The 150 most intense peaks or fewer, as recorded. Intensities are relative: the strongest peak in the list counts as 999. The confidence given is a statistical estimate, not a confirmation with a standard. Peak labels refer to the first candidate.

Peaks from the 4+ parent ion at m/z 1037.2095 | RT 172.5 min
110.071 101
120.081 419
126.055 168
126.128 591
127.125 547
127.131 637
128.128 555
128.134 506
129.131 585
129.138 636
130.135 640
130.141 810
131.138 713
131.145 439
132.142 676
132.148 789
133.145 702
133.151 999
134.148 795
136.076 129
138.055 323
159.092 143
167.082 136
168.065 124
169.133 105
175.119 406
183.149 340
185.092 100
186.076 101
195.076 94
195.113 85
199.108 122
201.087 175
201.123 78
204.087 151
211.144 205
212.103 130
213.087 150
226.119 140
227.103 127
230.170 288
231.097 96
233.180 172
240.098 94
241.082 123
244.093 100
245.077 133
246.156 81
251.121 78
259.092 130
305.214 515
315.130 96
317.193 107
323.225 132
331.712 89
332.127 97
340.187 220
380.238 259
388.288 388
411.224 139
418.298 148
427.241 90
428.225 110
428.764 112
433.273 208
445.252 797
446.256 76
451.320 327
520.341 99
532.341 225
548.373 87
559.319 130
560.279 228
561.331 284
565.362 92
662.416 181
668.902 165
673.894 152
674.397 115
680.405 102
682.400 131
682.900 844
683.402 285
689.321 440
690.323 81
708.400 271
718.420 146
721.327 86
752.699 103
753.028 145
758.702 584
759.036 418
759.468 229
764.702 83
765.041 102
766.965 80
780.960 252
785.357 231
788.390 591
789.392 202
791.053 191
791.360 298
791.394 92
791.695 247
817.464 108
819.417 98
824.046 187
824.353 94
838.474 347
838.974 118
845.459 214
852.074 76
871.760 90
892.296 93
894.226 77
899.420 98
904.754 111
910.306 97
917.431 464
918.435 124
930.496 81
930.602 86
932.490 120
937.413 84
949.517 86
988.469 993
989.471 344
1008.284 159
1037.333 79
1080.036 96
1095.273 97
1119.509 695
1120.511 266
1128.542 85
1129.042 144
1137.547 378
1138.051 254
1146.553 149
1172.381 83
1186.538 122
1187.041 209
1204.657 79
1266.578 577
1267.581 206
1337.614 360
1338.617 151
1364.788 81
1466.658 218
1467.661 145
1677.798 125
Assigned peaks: 110.071 = imm. H | 120.081 = imm. F | 126.128 = tag reporter | 127.125 = tag reporter | 127.131 = tag reporter | 128.128 = tag reporter | 128.134 = tag reporter | 129.131 = tag reporter | 129.138 = tag reporter | 130.135 = tag reporter | 130.141 = tag reporter | 131.138 = tag reporter | 131.145 = tag reporter | 132.142 = tag reporter | 132.148 = tag reporter | 133.145 = tag reporter | 133.151 = tag reporter | 134.148 = tag reporter | 175.119 = y1 | 183.149 = int. PL-CO | 185.092 = int. DP-CO | 201.087 = int. EA | 211.144 = int. PL | 213.087 = int. DP | 244.093 = int. DQ | 245.077 = int. ED | 246.156 = y2 | 305.214 = tag ion | 315.130 = int. DQA | 317.193 = y3 | 332.127 = int. MAE | 340.187 = int. PLE | 411.224 = int. PLEA | 427.241 = y4-H2O | 428.225 = y4-NH3 | 433.273 = b1 | 445.252 = y4 | 446.256 = y4 iso1 | 520.341 = int. SK[TMTpro] | 559.319 = b9+++ | 560.279 = y5 | 561.331 = b2 | 673.894 = b6-H2O++ | 674.397 = b6-H2O++ iso1 | 680.405 = a3 | 682.900 = b6++ | 683.402 = b6++ iso1 | 689.321 = y6 | 690.323 = y6 iso1 | 708.400 = b3 | 780.960 = b8++ | 788.390 = y7 | 789.392 = y7 iso1 | 817.464 = a4 | 838.474 = b9++ | 838.974 = b9++ iso1 | 845.459 = b4 | 899.420 = y8-H2O | 917.431 = y8 | 918.435 = y8 iso1 | 930.496 = b11-H3PO4++ | 932.490 = b5 | 988.469 = y9 | 989.471 = y9 iso1 | 1119.509 = y10 | 1120.511 = y10 iso1 | 1186.538 = b15-H3PO4++ | 1187.041 = b15-H3PO4++ iso1 | 1266.578 = y11 | 1267.581 = y11 iso1 | 1337.614 = y12 | 1338.617 = y12 iso1 | 1364.788 = b6 | 1466.658 = y13 | 1467.661 = y13 iso1
Proposed sequence: [TMTpro]-QQFHSK[TMTpro]PVDS[Phospho]DS[Phospho]DDDPLEAFMAEVEDQAAR (secure, 99%)
Mods: a TMTpro tag on the N-terminus, a TMTpro tag on K6, phosphorylation on S10 and phosphorylation on S12 | Molecular formula: C158[13C]14H265N41[15N]4O67P2S | Matched intensity: 69% | Backbone bonds with an ion: 21 of 29 | From protein: ATP-dependent RNA helicase DDX42 (DDX42, Q86XP3) | Organism: Homo sapiens | Order not fixed by the main ion series: P7-V8, S10-L17

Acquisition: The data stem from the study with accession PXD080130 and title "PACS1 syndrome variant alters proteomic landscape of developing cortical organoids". The material is from Homo sapiens. The sample: material: cortical organoids. Proteins were digested with trypsin. Instrument used: Orbitrap Fusion Lumos. Fragmentation used: HCD.